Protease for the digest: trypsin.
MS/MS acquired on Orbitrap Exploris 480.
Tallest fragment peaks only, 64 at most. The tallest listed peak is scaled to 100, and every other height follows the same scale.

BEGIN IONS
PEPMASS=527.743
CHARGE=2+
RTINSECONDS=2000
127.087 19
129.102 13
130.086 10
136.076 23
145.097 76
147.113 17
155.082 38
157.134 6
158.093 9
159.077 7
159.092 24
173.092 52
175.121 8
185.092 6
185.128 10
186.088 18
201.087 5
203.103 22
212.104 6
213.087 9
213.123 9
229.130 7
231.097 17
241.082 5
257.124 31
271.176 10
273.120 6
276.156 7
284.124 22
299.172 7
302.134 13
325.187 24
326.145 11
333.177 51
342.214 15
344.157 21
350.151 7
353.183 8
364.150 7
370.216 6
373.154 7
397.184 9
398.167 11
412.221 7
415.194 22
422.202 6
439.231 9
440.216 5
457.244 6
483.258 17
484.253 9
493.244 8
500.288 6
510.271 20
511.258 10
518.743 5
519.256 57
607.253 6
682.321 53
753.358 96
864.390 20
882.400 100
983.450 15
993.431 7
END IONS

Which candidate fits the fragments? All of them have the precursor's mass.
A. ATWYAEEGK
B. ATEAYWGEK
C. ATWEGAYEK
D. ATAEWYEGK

Answer: B, ATEAYWGEK. Totals of matched b and y ions: 5 for A, 10 for B, 5 for C and 6 for D.

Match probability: 99%
Fragment annotation: 147.113 is y1, 276.156 is y2, 333.177 is y3, 519.256 is y4, 682.321 is y5, 753.358 is y6, 882.400 is y7, 983.450 is y8, 173.092 is b2, 302.134 is b3, 129.102 is y1-H2O, 130.086 is y1-NH3, 864.390 is y7-H2O, 155.082 is b2-H2O, 284.124 is b3-H2O, 145.097 is a2, 518.743 is precursor-H2O++, 201.087 is internal EA, 203.103 is internal TE-CO, 213.087 is internal TE-H2O, 231.097 is internal TE, 350.151 is internal YW, 364.150 is internal EAY, 373.154 is internal WGE, 136.076 is Y immonium, 159.092 is W immonium